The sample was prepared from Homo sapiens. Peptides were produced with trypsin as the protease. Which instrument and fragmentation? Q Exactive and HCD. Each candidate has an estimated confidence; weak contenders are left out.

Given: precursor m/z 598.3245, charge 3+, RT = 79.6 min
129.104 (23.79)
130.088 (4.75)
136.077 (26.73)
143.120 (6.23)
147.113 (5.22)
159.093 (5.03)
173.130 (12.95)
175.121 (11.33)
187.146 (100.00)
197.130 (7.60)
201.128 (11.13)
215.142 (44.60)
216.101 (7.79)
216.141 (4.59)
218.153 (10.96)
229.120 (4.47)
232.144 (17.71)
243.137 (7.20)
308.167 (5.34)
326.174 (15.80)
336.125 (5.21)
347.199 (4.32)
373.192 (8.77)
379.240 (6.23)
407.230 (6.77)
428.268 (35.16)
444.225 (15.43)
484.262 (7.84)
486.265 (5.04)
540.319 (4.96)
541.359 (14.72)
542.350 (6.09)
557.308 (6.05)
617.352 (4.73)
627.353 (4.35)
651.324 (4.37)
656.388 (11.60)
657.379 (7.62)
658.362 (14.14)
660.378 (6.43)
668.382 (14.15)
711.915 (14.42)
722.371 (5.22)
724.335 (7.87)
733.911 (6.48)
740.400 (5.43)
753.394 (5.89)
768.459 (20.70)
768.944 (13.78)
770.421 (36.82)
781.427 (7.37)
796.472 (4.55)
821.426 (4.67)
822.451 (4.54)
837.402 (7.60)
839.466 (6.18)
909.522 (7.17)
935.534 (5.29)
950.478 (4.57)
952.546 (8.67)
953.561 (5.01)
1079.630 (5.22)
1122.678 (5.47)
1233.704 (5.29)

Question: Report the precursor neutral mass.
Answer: In daltons, 1791.952, from (m/z − 1.00728) × 3.

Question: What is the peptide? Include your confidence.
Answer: LETTVLVESYTLPDGR [99%]

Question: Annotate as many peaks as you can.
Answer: 175.121 y1+, 232.144 y2+, 444.225 y4+, 557.308 y5+, 658.362 y6+, 821.426 y7+, 243.137 b2+, 657.379 b6+, 326.174 b3-H2O+, 215.142 a2+, 136.077 Imm-Y

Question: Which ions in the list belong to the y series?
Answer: y1, y2, y4, y5, y6 and y7.